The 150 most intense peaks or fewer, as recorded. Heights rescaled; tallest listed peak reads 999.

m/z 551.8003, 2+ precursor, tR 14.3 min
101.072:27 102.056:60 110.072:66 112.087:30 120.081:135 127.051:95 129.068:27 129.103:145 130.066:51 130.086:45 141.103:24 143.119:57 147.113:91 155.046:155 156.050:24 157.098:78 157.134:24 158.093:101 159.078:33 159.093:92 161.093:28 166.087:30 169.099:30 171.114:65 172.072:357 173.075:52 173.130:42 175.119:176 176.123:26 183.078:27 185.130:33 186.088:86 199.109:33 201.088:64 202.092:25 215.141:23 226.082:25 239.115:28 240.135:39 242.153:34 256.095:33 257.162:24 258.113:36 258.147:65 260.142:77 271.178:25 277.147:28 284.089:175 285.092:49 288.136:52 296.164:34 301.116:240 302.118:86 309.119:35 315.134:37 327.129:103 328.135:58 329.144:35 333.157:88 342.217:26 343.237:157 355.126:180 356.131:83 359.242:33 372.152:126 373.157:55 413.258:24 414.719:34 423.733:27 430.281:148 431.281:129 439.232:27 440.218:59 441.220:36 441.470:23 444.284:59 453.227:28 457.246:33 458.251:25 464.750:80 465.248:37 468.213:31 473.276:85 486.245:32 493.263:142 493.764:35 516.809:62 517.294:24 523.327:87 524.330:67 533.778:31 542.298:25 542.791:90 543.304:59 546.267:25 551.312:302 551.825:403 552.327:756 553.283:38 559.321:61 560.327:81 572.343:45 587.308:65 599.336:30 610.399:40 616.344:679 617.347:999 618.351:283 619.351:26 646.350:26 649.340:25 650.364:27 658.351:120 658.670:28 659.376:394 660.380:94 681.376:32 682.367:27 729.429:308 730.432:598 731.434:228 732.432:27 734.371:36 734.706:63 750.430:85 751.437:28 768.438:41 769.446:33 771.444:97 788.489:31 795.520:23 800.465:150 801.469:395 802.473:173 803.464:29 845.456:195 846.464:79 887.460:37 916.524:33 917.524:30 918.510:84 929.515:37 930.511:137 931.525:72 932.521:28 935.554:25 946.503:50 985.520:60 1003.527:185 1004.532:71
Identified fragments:
y1: 147.11
y3: 343.24
y4: 444.28
y5: 572.34
y6: 659.38
y7: 845.46
y8: 946.50
y9: 1003.53
b2: 157.10
b3: 258.15
y1-NH3: 130.09
y7-NH3++: 414.72
y8-H2O++: 464.75
y9-H2O: 985.52
y9-H2O++: 493.26
b3-H2O: 240.14
a2: 129.10
precursor-H2O++: 542.79
imm Q: 101.07
imm W: 159.09
y8-H2O++ isotope: 465.25
y9-H2O++ isotope: 493.76
y6 isotope: 660.38
y7 isotope: 846.46
y9 isotope: 1004.53
Likeliest peptide: VGTWSQTPVK, 99%
Modifications: none
Molecular formula: C50H79N13O15
Share of listed intensity explained: 17%
Bond coverage: 8 of 9
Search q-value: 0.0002
Residues the ladder does not order: P8-V9
Probable second peptide in the scan: GNEALGEAAIR (2+), giving b2 172.07, y1 175.12, b3 301.12, y3 359.24, b4 372.15, y4 430.28, y5 559.32, y6 616.34, y7 729.43, y8 800.47, y9 929.52

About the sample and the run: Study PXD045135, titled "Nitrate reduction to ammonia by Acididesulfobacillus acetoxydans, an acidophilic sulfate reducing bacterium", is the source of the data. Material from Acididesulfobacillus acetoxydans was analysed. The sample: strain: DSM 29876; material: cells; medium: anoxic basal medium with glycerol and yeast extract; time: mid-exponential phase; treatment: sulfate as electron acceptor (20 mM sulfate). Proteolytic enzyme: trypsin. Which instrument and fragmentation? Orbitrap Exploris 480 and HCD.